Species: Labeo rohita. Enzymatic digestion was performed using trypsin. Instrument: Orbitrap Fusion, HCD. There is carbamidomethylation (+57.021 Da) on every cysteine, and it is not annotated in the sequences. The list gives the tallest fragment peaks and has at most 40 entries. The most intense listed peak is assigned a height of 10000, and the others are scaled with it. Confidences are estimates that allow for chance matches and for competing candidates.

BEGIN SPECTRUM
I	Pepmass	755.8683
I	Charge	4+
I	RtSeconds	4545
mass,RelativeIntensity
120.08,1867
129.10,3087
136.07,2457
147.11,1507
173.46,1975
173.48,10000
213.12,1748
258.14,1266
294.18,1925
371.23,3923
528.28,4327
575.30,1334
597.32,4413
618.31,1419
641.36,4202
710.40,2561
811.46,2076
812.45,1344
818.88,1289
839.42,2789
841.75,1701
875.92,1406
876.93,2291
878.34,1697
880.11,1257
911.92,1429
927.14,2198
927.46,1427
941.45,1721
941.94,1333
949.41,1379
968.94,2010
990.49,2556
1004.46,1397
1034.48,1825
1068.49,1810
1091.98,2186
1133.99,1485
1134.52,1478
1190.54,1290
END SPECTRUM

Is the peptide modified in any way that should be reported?
Nope.

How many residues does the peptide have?
Length: 27 residues.

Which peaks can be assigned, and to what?
147.11,y1 +K
294.18,y2 +F
528.28,y4 +SF
641.36,y5 +I
811.46,y7 +GL
876.93,y16(2+)
941.45,y17(2+) +E
1034.48,y19(2+) +DA
1091.98,y20(2+) +D
371.23,b3 +KIE
597.32,b5 +PE
710.40,b6 +L
1133.99,b21(2+)
1190.54,b22(2+) +L
129.10,y1-H2O
818.88,y15-NH3(2+)
120.08,imm. F

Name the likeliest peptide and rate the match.
KIEPELQDDAEVNSHDSSTNGLISFFK (0.99)

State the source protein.
Glucose-6-phosphate isomerase (H4Q32_018101, A0ABQ8LBK7), residues 529 to 555 (not unique: other genes encoding it, 1).

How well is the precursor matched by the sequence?
Compared with the calculated m/z (755.8675), the error amounts to +1.0 ppm.